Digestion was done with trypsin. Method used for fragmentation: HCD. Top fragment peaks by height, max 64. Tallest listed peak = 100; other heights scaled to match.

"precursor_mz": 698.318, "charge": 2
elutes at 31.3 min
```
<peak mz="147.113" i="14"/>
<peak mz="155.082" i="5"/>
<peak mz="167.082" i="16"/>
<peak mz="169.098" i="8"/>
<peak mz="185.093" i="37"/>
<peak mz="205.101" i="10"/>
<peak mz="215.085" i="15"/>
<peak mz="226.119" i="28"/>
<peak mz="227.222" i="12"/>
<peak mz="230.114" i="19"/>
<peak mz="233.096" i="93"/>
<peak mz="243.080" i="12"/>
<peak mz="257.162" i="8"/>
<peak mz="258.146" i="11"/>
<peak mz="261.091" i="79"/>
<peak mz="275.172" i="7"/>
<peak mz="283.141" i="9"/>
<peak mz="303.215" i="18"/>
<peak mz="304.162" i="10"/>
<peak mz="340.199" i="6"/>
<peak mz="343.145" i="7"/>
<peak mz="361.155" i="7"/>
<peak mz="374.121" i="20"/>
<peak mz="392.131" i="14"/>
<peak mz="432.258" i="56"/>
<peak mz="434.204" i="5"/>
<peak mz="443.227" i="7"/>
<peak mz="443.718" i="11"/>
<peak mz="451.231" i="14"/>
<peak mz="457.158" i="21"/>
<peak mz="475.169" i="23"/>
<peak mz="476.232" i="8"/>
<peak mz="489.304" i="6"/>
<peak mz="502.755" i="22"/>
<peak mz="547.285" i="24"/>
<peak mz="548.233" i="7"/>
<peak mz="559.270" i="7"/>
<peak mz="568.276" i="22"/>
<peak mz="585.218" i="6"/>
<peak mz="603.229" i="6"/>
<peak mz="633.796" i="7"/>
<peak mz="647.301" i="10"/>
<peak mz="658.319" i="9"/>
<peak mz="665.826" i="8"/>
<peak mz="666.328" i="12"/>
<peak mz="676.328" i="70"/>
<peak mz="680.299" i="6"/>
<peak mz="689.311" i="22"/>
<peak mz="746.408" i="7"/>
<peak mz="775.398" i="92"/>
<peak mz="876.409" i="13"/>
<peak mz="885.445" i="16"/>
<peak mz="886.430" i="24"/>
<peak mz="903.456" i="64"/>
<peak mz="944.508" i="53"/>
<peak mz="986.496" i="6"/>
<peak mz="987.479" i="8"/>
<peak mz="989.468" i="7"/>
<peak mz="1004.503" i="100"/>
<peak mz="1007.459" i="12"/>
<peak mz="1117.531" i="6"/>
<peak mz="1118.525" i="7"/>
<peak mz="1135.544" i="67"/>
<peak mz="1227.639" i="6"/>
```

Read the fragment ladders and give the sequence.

The precursor appears at m/z 698.318 with charge 2+; its neutral mass is 1394.621 Da.

y ions, from the C-terminus, starting at water plus a proton (19.018):
y1 147.113: +128.095 = K
y2 303.215: +156.102 = R
y3 432.258: +129.043 = E
y4 547.285: +115.027 = D
y5 676.328: +129.043 = E
y6 775.398: +99.070 = V
y7 903.456: +128.058 = Q
y8 1004.503: +101.047 = T
y9 1135.544: +131.041 = M
How far from the last y ion to MH+? 260.08 = maybe E + M; order not shown

b ladder, read from the N-terminal end, beginning with a proton (1.007):
b2 261.091: +260.084 = maybe E + M; order not shown
b3 392.131: +131.040 = M

Together the steps give [260.084 Da]MTQVEDERK, with each open stretch written as its mass.

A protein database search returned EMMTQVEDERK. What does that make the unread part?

260.084: EM, 260.083 by calculation
Peptide mass: 1394.617 Da (calculated).

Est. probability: 0.99
Fragment assignments: 147.113 [y1], 303.215 [y2], 432.258 [y3], 547.285 [y4], 676.328 [y5], 775.398 [y6], 903.456 [y7], 1004.503 [y8], 502.755 [y8 2+], 1135.544 [y9], 568.276 [y9 2+], 633.796 [y10 2+], 261.091 [b2], 392.131 [b3], 658.319 [y5-H2O], 885.445 [y7-H2O], 886.430 [y7-NH3], 443.227 [y7-H2O 2+], 443.718 [y7-NH3 2+], 986.496 [y8-H2O], 987.479 [y8-NH3], 1117.531 [y9-H2O], 1118.525 [y9-NH3], 559.270 [y9-H2O 2+], 243.080 [b2-H2O], 374.121 [b3-H2O], 475.169 [b4-H2O], 603.229 [b5-H2O], 233.096 [a2], 689.311 [p-H2O 2+], 230.114 [TQ internal], 343.145 [MTQ-H2O internal], 361.155 [MTQ internal]